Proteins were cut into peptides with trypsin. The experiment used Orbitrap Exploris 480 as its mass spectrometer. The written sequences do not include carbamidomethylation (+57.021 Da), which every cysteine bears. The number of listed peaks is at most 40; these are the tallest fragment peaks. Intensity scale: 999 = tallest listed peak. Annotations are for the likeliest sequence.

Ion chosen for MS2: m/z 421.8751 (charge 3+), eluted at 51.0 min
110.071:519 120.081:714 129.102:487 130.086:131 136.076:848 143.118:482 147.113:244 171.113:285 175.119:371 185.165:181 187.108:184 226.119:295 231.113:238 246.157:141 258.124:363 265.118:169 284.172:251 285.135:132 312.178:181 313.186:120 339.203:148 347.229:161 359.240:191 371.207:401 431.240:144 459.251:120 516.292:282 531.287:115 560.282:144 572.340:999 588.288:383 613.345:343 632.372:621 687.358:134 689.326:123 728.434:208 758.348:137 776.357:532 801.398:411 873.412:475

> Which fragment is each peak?
136.076 [imm Y], 120.081 [imm F], 110.071 [imm H], 143.118 [a2+], 801.398 [y6+], 588.288 [y4+], 175.119 [y1+], 171.113 [b2+], 312.178 [y2+], 687.358 [y5+]

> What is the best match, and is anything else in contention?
{"AVYENVFEHR": 0.99}